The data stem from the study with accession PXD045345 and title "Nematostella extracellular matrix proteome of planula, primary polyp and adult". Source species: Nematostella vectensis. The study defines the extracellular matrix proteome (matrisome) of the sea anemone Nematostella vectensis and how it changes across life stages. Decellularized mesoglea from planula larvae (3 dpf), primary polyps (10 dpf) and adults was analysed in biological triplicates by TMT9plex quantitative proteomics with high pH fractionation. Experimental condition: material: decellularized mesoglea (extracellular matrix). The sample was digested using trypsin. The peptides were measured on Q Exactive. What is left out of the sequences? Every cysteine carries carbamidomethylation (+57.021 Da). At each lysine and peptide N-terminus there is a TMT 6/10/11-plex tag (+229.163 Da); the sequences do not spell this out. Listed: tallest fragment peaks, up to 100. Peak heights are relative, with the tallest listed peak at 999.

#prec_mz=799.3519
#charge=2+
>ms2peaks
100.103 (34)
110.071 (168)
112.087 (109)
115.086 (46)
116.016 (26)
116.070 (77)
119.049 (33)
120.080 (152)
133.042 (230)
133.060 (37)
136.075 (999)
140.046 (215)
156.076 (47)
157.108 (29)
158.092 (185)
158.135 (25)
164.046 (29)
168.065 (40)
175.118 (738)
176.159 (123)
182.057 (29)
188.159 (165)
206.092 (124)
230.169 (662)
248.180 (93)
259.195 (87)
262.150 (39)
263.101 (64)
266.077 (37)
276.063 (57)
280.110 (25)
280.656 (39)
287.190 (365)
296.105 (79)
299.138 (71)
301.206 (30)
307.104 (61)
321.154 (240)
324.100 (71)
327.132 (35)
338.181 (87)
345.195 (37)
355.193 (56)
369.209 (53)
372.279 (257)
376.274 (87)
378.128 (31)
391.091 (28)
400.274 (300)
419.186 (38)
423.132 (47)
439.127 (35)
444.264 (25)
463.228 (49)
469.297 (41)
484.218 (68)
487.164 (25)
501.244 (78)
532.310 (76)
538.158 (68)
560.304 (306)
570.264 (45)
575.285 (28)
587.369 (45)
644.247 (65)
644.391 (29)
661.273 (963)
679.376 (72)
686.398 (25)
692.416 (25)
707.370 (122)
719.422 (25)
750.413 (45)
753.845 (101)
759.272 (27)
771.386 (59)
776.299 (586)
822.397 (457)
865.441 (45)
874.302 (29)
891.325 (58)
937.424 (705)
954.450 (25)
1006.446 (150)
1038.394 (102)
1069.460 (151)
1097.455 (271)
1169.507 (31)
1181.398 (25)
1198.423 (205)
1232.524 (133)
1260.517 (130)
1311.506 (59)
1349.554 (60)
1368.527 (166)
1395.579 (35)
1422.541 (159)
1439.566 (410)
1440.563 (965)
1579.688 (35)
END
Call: GICFDDCYYR
ID confidence: very high
Lower-ranked matches: none found
Formula: C67[13C]4H101N16[15N]O21S2; Mass error: -0.7 ppm; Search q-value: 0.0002; From protein: Trifunctional purine biosynthetic protein adenosine-3 (NEMVEDRAFT_v1g114087, A7SD96); Observed mass: 1596.689 Da; Order not fixed by the main ion series: none
Identified fragments: {"Imm-Y": 136.075, "y4": 661.273, "y1": 175.118, "b6": 937.424, "whole tag": 230.169, "y5": 776.299, "b5": 822.397, "b1": 287.190, "b3": 560.304, "b2": 400.274, "b7": 1097.455, "a2": 372.279, "y2-NH3": 321.154, "Imm-C(cam)": 133.042, "y8": 1198.423, "y1-NH3": 158.092, "Imm-F": 120.080, "a7": 1069.460, "a8": 1232.524, "b8": 1260.517, "b4": 707.370, "Imm-R-NH3": 112.087, "y7": 1038.394, "y2": 338.181, "a1": 259.195, "internal CY-CO": 296.105, "y3": 501.244, "a3": 532.310, "a4": 679.376, "internal YY-CO": 299.138, "internal CY": 324.100, "y3-NH3": 484.218, "internal CFDD": 538.158, "y4-NH3": 644.247, "internal FD": 263.101, "y9": 1311.506, "y6": 891.325, "internal DC": 276.063, "internal CFD": 423.132, "internal YY": 327.132, "internal DCY": 439.127, "internal FDD": 378.128, "y6-NH3": 874.302, "y1-H2O": 157.108, "internal DDC": 391.091, "y5-NH3": 759.272, "internal CYY": 487.164, "y8-NH3": 1181.398}